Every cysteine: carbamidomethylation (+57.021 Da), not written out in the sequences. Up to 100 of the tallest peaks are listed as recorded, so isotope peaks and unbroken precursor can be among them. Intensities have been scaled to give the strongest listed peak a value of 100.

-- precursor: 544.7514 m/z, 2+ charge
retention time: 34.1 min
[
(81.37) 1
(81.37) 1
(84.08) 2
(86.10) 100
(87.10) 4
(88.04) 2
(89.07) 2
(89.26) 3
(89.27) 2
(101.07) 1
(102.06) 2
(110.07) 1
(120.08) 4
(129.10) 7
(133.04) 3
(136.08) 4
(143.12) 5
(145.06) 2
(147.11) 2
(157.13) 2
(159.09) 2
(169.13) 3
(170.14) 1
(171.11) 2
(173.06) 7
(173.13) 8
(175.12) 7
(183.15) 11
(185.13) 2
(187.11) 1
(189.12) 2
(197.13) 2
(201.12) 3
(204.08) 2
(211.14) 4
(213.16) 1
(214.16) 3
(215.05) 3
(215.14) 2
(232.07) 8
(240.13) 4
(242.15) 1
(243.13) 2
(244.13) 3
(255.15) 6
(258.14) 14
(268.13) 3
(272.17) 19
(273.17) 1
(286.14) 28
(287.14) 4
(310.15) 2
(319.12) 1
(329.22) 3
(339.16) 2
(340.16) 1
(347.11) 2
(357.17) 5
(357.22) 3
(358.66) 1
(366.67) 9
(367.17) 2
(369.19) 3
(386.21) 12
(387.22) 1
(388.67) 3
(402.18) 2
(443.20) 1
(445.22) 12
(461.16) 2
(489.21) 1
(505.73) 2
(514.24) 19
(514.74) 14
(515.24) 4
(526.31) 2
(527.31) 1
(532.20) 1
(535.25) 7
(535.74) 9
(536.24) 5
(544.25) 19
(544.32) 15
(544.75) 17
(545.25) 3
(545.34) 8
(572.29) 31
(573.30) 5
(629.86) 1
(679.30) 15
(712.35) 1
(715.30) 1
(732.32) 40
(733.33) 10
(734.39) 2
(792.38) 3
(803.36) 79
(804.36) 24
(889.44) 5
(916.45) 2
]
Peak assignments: 175.12 = y1 +R; 272.17 = y2 +P; 386.21 = y3 +N; 572.29 = y4 +W; 732.32 = y5 +C; 366.67 = y5(2+); 803.36 = y6 +A; 402.18 = y6(2+); 916.45 = y7 +I; 173.06 = b2 +DG; 286.14 = b3 +I; 255.15 = y2-NH3; 369.19 = y3-NH3; 715.30 = y5-NH3; 268.13 = b3-H2O; 339.16 = b4-H2O; 88.04 = a1; 145.06 = a2; 258.14 = a3; 535.74 = precursor-H2O(2+); 544.75 = precursor(2+); 143.12 = internal-GI-CO; 157.13 = internal-IA-CO; 171.11 = internal-GI; 185.13 = internal-IA; 204.08 = internal-AC-CO; 232.07 = internal-AC; 242.15 = internal-GIA; 461.16 = internal-CWN; 532.20 = internal-ACWN; 86.10 = imm L/I; 133.04 = imm C(cam); 159.09 = imm W; 87.10 = imm L/I 13C; 273.17 = y2 13C; 287.14 = b3 13C; 340.16 = b4-H2O 13C; 367.17 = y5(2+) 13C; 387.22 = y3 13C; 536.24 = precursor-H2O(2+) 13C; 573.30 = y4 13C; 733.33 = y5 13C; 804.36 = y6 13C
Leading candidate: DGIACWNPR
Match probability: 99%
Modified residues: only the fixed ones
Molecular formula: C46H69N15O14S
Precursor error: +1.2 ppm
Backbone bonds with an ion: 7 of 8
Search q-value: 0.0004
Protein: Yellow-c (PSYICH_LOCUS15065, A0A9P0D719)
Location: 329-337
Organism: Psylliodes chrysocephalus
Precursor neutral mass: 1087.488 Da
Residues the ladder does not order: D1-G2

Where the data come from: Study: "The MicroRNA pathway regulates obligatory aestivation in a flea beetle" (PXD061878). Sample: Psylliodes chrysocephalus. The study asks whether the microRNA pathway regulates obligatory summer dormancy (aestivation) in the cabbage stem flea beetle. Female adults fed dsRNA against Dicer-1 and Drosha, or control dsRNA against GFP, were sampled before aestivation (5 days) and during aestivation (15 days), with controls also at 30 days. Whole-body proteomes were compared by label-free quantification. Recorded for this sample: material: whole body, adult females (pool of 4). Enzymatic digestion was performed using trypsin. Spectra from Q Exactive, fragmentation method HCD.